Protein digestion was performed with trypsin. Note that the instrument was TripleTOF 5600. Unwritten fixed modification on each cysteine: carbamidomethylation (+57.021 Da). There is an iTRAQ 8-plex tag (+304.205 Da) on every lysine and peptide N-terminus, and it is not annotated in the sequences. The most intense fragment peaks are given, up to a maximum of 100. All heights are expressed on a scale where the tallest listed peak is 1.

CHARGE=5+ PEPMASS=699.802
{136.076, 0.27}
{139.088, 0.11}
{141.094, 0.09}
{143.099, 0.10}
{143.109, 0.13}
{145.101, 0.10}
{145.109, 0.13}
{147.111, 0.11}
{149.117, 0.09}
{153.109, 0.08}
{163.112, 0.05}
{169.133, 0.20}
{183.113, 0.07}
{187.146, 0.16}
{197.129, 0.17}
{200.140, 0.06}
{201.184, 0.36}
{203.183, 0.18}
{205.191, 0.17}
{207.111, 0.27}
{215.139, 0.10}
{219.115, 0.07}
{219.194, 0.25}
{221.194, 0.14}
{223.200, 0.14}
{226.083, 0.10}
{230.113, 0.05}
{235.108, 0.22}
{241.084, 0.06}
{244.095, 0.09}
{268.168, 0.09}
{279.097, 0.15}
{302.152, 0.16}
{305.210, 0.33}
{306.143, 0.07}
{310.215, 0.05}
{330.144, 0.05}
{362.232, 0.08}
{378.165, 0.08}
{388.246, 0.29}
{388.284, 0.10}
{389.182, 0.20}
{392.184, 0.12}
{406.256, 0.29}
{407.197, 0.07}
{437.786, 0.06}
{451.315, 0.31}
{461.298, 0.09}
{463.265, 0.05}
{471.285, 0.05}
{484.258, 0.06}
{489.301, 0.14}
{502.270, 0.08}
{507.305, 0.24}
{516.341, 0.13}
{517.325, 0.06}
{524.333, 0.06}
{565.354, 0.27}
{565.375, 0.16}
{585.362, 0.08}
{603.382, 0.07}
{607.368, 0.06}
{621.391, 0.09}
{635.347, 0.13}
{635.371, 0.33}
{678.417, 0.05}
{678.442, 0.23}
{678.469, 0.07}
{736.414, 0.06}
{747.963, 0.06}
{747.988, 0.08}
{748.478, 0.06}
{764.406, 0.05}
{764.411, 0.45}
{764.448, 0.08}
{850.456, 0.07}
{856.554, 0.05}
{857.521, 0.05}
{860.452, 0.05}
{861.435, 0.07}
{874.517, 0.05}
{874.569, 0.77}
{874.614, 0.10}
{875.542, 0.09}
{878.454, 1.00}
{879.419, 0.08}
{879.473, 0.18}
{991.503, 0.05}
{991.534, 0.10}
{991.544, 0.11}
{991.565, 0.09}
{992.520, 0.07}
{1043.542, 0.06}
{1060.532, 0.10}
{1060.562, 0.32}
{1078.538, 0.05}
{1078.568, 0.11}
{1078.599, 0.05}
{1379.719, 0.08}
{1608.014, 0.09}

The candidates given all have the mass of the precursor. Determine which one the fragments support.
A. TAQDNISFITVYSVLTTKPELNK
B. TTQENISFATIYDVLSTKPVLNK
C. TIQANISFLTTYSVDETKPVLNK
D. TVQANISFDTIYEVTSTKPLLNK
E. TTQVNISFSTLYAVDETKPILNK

B - TTQENISFATIYDVLSTKPVLNK. Matches among the b and y ions: 4 for A, 14 for B, 6 for C, 4 for D and 6 for E.

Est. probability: 0.99
Identified fragments:
m/z 451.315: y1
m/z 565.354: y2
m/z 678.442: y3
m/z 874.569: y5
m/z 437.786: y5++
m/z 747.988: y8++
m/z 1608.014: y9
m/z 406.256: b1
m/z 507.305: b2
m/z 635.371: b3
m/z 764.411: b4
m/z 878.454: b5
m/z 991.534: b6
m/z 1078.568: b7
m/z 489.301: b2-H2O
m/z 860.452: b5-H2O
m/z 861.435: b5-NH3
m/z 1060.562: b7-H2O
m/z 1379.719: b10-H2O
m/z 607.368: a3
m/z 736.414: a4
m/z 850.456: a5
m/z 306.143: SFA internal
m/z 378.165: YDV internal
m/z 136.076: immonium Y
m/z 305.210: cleaved tag